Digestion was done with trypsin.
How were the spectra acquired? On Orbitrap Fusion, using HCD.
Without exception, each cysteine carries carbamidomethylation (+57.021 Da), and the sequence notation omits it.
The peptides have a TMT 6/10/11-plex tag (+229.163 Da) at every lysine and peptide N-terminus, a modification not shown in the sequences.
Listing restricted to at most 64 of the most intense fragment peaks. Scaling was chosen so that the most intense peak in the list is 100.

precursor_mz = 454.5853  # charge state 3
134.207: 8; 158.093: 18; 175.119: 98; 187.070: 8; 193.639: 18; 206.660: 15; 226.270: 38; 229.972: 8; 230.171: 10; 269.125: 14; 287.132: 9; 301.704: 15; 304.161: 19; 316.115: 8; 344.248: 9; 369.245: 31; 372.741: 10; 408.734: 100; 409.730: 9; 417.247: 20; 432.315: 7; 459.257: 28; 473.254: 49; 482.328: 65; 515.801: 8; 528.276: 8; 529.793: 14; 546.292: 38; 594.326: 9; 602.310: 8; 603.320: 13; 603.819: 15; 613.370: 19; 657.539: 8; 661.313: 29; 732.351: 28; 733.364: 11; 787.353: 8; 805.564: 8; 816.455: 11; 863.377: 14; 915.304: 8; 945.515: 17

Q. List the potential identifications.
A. RLMADELER (confidence 99%)

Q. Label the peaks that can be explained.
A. 158.09 is y1-NH3 | 175.12 is y1 | 187.07 is int(AD) | 193.64 is b1^2 | 230.17 is cleaved tag | 287.13 is y2-NH3 | 304.16 is y2 | 316.12 is int(ADE) | 408.73 is b5^2 | 417.25 is y3 | 473.25 is b6^2 | 482.33 is b2-NH3 | 528.28 is y4-H2O | 529.79 is b7^2 | 546.29 is y4 | 594.33 is b8^2 | 613.37 is b3-NH3 | 661.31 is y5 | 732.35 is y6 | 816.46 is b5 | 863.38 is y7 | 945.52 is b6

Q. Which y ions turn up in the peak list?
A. y1, y2, y3, y4, y5, y6 and y7.

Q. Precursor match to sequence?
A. Calculation gives m/z 454.5851, hence an error of +0.4 ppm.

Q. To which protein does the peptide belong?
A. Protein diaphanous homolog 1 (DIAPH1, O60610), residues 43 to 51.

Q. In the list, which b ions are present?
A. b1, b5, b6, b7 and b8.